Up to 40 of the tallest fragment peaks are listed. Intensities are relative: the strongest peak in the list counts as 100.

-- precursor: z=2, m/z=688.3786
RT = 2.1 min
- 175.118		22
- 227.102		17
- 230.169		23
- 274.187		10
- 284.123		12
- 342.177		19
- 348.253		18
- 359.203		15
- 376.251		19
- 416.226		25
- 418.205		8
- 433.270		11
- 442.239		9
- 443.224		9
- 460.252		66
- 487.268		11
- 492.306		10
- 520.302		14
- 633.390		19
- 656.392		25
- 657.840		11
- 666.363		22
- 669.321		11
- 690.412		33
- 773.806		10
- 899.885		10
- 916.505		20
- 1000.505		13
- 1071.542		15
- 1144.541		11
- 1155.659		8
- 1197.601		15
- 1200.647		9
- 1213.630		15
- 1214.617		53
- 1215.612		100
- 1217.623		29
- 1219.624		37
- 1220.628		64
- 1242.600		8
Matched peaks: 175.118 -> y1, 284.123 -> internal GPE, 342.177 -> y3-NH3, 348.253 -> a1, 359.203 -> y3, 376.251 -> b1, 433.270 -> b2, 442.239 -> y4-H2O, 443.224 -> y4-NH3, 460.252 -> y4, 492.306 -> a3, 520.302 -> b3, 633.390 -> b4, 669.321 -> y6-NH3, 690.412 -> b5, 916.505 -> b7, 1000.505 -> y10
Proposed sequence: (tmtpro)-AGSLGPETPSR [99%]
Modified residues: a TMTpro tag on the N-terminus
Calculated mass: 1374.7428 Da
Precursor mass error: -0.1 ppm
Explained intensity: 37%
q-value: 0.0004
Organism: Homo sapiens
Precursor neutral mass: 1374.743 Da
Residues whose order the peaks leave open: P6-E7, P9-S10

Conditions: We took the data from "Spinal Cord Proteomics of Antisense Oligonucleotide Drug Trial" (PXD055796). The sample originates from Homo sapiens. Sample details: run type: fraction series; material: spinal cord tissue; extract: high-pH reversed-phase peptide fraction; fraction: 60. The digest was prepared with trypsin. Data were collected with HCD fragmentation on Orbitrap Astral.